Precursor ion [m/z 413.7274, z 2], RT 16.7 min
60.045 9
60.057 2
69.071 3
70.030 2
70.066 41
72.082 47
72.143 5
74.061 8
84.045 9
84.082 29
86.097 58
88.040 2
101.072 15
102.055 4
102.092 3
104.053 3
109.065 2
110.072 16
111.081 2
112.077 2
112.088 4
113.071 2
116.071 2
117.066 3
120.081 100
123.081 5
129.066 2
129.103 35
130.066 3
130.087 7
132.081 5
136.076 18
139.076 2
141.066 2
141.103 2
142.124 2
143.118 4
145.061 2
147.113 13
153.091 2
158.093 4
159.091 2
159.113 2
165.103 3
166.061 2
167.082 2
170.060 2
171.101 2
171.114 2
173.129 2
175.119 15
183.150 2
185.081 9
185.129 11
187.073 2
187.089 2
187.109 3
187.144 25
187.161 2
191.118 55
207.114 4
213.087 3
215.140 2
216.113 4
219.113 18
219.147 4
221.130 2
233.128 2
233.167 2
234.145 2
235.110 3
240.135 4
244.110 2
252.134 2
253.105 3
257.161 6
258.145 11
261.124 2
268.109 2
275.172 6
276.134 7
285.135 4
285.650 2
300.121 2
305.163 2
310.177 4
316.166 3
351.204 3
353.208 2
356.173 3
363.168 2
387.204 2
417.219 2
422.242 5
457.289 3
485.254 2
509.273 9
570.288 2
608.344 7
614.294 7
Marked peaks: 60.045 immonium S; 72.082 immonium V; 84.045 immonium Q-NH3; 84.082 immonium K-NH3; 101.072 immonium Q; 120.081 immonium F; 129.103 y1-H2O; 130.087 y1-NH3; 147.113 y1; 191.118 a2; 219.113 b2; 257.161 y2-H2O; 258.145 y2-NH3; 275.172 y2; 363.168 internal-SFQ; 387.204 b4-H2O; 422.242 y3; 509.273 y4; 608.344 y5
Likeliest peptide: AFVSFQK (near certain)
Cleavages seen: 5 of 6; Observed mass: 825.440 Da; Order taken from the database: A1-F2

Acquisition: The sample was prepared from Nitrospira moscoviensis. Protease for the digest: trypsin. The experiment used Q Exactive as its mass spectrometer.